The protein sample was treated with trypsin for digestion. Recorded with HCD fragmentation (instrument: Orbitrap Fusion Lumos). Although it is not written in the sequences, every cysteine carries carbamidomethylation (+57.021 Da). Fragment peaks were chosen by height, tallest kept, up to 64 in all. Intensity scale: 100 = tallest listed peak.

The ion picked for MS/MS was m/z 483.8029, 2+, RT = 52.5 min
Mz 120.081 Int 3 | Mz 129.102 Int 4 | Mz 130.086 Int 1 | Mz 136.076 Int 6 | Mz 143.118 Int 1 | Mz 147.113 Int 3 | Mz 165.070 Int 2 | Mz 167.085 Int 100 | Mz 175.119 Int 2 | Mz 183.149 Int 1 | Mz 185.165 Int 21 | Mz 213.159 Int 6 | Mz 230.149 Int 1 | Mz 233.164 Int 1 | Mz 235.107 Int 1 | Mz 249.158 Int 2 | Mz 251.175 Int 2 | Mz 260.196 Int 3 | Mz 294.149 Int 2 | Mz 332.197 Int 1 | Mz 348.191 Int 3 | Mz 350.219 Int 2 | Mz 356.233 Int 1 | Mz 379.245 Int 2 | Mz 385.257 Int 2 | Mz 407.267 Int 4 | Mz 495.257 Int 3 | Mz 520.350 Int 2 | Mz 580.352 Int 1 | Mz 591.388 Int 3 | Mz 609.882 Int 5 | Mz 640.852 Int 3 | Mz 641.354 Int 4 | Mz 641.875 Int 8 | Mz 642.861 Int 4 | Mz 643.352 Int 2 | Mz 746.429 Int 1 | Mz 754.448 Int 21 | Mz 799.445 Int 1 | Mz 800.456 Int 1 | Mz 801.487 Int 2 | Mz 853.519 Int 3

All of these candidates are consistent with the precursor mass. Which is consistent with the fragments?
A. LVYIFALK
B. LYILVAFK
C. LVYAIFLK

Result: C, LVYAIFLK. The matched b and y ions number 6 for A, 2 for B and 8 for C.

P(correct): 0.99
Annotation: 120.08 F immonium, 129.10 y1-H2O, 130.09 y1-NH3, 136.08 Y immonium, 147.11 y1, 185.17 a2, 213.16 b2, 260.20 y2, 332.20 int. AIF, 348.19 int. YAI, 407.27 y3, 495.26 int. YAIF, 520.35 y4, 591.39 y5, 754.45 y6, 853.52 y7